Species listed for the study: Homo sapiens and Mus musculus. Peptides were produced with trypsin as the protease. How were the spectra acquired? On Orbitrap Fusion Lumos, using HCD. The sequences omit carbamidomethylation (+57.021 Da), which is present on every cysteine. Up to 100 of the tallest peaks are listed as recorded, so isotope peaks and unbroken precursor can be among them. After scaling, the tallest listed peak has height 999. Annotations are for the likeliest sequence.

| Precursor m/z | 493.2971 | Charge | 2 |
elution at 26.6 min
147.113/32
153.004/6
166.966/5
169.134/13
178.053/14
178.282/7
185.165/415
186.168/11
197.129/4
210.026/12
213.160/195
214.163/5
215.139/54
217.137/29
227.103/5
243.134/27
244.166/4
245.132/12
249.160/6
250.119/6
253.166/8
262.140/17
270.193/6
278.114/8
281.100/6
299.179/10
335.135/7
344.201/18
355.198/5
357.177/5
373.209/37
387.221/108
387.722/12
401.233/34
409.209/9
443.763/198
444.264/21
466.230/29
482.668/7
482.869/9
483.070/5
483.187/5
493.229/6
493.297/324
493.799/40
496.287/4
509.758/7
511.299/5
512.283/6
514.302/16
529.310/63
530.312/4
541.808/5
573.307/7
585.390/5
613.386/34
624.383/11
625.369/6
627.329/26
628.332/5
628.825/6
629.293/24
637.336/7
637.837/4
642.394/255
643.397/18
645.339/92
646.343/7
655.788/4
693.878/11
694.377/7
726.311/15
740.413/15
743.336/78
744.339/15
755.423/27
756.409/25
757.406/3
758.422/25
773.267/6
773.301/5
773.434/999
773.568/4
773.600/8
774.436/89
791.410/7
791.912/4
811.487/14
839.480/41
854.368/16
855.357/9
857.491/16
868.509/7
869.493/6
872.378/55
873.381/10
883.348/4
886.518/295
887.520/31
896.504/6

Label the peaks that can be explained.
y(1) at 147.113, y(3) at 373.209, y(4) at 529.310, y(5) at 642.394, y(6) at 773.434, y(6)^2 at 387.221, y(7) at 886.518, y(7)^2 at 443.763, b(2) at 213.160, b(3) at 344.201, b(5) at 613.386, b(7) at 839.480, y(3)-H2O at 355.198, y(4)-H2O at 511.299, y(4)-NH3 at 512.283, y(5)-H2O at 624.383, y(5)-NH3 at 625.369, y(6)-H2O at 755.423, y(6)-NH3 at 756.409, y(7)-H2O at 868.509, y(7)-NH3 at 869.493, a(2) at 185.165, a(5) at 585.390, a(7) at 811.487, parent^2 at 493.297, internal-LM-CO at 217.137, internal-PE at 227.103, internal-LM at 245.132, internal-LR at 270.193, internal-MLR at 401.233, internal-LRPE at 496.287, a(2) iso1 at 186.168, b(2) iso1 at 214.163, y(6)^2 iso1 at 387.722, y(7)^2 iso1 at 444.264, parent^2 iso1 at 493.799, y(4) iso1 at 530.312, y(5) iso1 at 643.397, y(6)-NH3 iso1 at 757.406, y(6) iso1 at 774.436, y(7) iso1 at 887.520

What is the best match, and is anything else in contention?
VLMLRPEK, probability 0.99
Further peaks fit a co-eluting peptide: LENYGFDK, 2+, precursor 493.23. Ions: b(2) at 243.134, y(2) at 262.140, b(3) at 357.177, y(3) at 409.209, y(4) at 466.230, y(5) at 629.293, y(6) at 743.336, y(7) at 872.378